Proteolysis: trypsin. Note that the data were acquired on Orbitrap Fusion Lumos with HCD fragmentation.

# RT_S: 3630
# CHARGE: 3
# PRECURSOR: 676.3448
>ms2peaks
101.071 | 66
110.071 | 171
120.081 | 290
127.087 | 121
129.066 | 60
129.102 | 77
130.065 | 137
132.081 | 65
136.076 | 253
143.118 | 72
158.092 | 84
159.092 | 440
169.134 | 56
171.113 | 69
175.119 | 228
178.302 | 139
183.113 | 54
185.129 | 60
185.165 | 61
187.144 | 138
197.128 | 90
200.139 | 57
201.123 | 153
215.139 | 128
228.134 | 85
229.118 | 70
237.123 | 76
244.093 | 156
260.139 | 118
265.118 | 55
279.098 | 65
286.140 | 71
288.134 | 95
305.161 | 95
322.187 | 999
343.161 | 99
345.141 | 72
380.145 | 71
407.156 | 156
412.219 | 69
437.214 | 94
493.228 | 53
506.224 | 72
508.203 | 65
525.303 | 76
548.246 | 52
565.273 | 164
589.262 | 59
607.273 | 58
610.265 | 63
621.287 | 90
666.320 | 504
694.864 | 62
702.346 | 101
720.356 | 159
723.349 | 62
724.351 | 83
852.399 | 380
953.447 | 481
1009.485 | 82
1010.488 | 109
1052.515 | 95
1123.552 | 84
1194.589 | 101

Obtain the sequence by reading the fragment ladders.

The precursor at m/z 676.3448, charge 3+, has a neutral mass of 2026.013 Da.

y series from the C-terminal end, starting value H2O + H+ (19.018):
y1 175.119: +156.101 = R
y2 322.187: +147.068 = F
y3 437.214: +115.027 = D
y4 565.273: +128.059 = Q
y5 666.320: +101.047 = T
y6 852.399: +186.079 = W
y7 953.447: +101.048 = T
y8 1052.515: +99.068 = V
y9 1123.552: +71.037 = A
y10 1194.589: +71.037 = A
From the final y ion to the full peptide (MH+): 832.43 = residues left unassigned

b series | from N-terminus | start H+ (1.007):
b2 215.139: +214.132 = a gap (could be L/I + T, in either order)
b4 493.228: +278.089 = a gap (could be D + Y, or F + M, or M + M(+15.99), in either order)
b5 621.287: +128.059 = Q
b6 720.356: +99.069 = V

From b 720.356, y 1194.589 and the neutral mass: 113.08 = L/I

Result: (214.132 Da)(278.089 Da)QVLAAVTWTQDFR, incomplete where a mass is shown. Mass does not tell L from I, so L stands for either.

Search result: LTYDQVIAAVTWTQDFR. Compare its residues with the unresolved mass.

The gap of 214.132 is LT, calculated 214.132.
The gap of 278.089 is YD, calculated 278.090.
The whole peptide comes to 2026.016 Da, against 2026.013 measured.

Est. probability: 99%
Fragment ions: 175.12 y1, 322.19 y2, 437.21 y3, 565.27 y4, 666.32 y5, 852.40 y6, 953.45 y7, 1052.52 y8, 1123.55 y9, 1194.59 y10, 215.14 b2, 493.23 b4, 621.29 b5, 720.36 b6, 158.09 y1-NH3, 305.16 y2-NH3, 548.25 y4-NH3, 694.86 y12-H2O++, 197.13 b2-H2O, 702.35 b6-H2O, 187.14 a2, 143.12 internal-AV-CO, 171.11 internal-AV, 183.11 internal-VT-H2O, 185.13 internal-IA, 200.14 internal-QV-CO, 201.12 internal-VT, 228.13 internal-QV, 237.12 internal-TY-CO, 244.09 internal-DQ, 260.14 internal-TW-CO, 265.12 internal-TY, 279.10 internal-YD, 288.13 internal-TW, 343.16 internal-DQV, 345.14 internal-TQD, 380.15 internal-TYD, 407.16 internal-YDQ, 506.22 internal-YDQV, 508.20 internal-TYDQ, 101.07 Imm-Q, 120.08 Imm-F, 136.08 Imm-Y, 159.09 Imm-W